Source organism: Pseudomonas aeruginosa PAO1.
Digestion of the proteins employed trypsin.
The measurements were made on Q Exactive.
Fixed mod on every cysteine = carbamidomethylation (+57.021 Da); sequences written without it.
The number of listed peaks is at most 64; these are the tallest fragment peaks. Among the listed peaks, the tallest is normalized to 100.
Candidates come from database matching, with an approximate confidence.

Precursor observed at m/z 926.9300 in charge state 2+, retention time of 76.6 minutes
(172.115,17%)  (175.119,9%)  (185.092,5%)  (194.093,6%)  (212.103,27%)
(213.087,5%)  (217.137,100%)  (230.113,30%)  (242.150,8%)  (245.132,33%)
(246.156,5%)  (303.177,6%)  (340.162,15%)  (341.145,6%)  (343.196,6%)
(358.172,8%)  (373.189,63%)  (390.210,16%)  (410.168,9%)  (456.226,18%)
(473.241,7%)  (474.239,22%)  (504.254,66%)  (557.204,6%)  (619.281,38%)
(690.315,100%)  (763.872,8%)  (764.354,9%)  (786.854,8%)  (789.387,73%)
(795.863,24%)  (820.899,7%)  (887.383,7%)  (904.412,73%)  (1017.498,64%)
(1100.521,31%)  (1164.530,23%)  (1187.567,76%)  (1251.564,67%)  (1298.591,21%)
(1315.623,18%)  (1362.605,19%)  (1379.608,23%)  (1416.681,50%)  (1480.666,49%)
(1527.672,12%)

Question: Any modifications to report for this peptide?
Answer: Yes, oxidation on M7.

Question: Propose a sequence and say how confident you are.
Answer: MIQTQSM[Oxidation]LDVADNSGAR (prob. 99%)

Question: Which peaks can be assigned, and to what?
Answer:
y1 +R	175.119
y2 +A	246.156
y3 +G	303.177
y4 +S	390.210
y5 +N	504.254
y6 +D	619.281
y7 +A	690.315
y8 +V	789.387
y9 +D	904.412
y10 +L	1017.498
y11 +M[Oxidation]	1164.530
y12 +S	1251.564
y14 +TQ	1480.666
b2 +MI	245.132
b3 +Q	373.189
b4 +T	474.239
y9-NH3	887.383
y12-CH4SO	1187.567
y13-CH4SO	1315.623
y13-NH3	1362.605
y14-CH4SO	1416.681
y15-H2O++	795.863
b4-H2O	456.226
a2	217.137
int. QT-H2O	212.103
int. QT	230.113
int. IQ	242.150
int. QTQ-H2O	340.162
int. IQT	343.196
int. QTQ	358.172

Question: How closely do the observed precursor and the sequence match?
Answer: Using the theoretical m/z of 926.9300, one obtains an error of 0.0 ppm.

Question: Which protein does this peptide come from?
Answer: Large ribosomal subunit protein uL14 (rplN, Q9HWE5), residues 1 to 17.

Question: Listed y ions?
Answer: y1, y2, y3, y4, y5, y6, y7, y8, y9, y10, y11, y12 and y14.

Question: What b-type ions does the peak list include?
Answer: b2, b3 and b4.